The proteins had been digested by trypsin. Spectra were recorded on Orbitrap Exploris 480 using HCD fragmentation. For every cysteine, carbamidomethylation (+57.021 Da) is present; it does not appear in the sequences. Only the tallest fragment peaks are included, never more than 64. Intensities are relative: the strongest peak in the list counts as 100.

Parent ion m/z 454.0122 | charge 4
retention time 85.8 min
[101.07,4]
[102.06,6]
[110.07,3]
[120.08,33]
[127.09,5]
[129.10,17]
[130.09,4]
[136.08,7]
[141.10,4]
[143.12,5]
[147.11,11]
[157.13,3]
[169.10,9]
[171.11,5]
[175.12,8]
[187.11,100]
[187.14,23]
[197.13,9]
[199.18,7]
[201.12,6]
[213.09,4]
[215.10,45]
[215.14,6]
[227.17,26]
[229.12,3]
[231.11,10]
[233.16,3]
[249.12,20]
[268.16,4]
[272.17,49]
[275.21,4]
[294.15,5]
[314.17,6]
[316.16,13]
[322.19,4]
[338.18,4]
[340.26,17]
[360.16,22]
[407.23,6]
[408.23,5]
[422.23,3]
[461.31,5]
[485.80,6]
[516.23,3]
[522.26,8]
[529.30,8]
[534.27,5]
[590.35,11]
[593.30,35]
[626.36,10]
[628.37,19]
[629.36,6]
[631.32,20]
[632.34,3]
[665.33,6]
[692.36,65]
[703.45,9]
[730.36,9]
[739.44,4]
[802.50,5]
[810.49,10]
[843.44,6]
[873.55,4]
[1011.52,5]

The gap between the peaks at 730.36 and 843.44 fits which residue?
Measured gap 113.08 versus residue mass 113.08: a match to leucine or isoleucine (L/I).

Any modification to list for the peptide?
Yes. Modification entry: oxidation on M5.

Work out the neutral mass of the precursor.
M = (m/z − 1.00728) × 4 = 1812.020 Da.

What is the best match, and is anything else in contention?
* TIRPM[Oxidation]DLPAVIESVKK - 99%

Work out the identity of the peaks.
147.11  y1
275.21  y2
461.31  y4
590.35  y5
703.45  y6
802.50  y7
873.55  y8
485.80  y9++
215.14  b2
730.36  b6
843.44  b7
422.23  b7++
1011.52  b9
129.10  y1-H2O
130.09  y1-NH3
197.13  b2-H2O
187.14  a2
102.06  imm. E

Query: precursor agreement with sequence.
The theoretical value, m/z 454.0118, yields a relative error of +1.0 ppm.

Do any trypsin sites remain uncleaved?
1 missed: after K15.